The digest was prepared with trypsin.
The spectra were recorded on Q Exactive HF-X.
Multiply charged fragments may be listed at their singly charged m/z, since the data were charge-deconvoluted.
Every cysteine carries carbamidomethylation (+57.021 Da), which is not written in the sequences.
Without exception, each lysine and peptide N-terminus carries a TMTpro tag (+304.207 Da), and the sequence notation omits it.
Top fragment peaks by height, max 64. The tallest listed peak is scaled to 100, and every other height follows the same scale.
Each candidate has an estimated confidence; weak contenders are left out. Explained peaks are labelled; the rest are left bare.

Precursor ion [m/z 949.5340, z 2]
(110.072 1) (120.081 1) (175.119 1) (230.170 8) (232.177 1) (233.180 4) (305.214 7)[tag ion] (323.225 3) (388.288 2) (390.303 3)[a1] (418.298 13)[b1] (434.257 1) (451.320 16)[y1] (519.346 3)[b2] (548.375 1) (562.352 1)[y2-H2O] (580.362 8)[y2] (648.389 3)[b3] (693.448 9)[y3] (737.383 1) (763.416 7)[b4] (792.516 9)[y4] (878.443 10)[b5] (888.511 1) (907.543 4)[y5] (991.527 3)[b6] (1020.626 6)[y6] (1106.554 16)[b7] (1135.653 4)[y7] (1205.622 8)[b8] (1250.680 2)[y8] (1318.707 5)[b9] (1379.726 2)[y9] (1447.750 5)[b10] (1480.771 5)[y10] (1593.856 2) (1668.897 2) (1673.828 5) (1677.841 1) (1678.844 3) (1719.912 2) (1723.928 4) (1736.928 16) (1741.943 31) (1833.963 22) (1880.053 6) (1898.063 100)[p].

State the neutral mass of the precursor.
1897.053 Da; that is (m/z − 1.00728) times 2.

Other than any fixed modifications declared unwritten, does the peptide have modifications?
No, nothing to report.

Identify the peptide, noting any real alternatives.
LTEDDLDVLEK (99%)

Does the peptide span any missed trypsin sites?
No missed sites.

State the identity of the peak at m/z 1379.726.
The m/z 1379.726 peak is y9, meaning the last 9 residues (EDDLDVLEK), charge 1+.

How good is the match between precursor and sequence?
By calculation the m/z is 949.5343, which means an error of -0.4 ppm.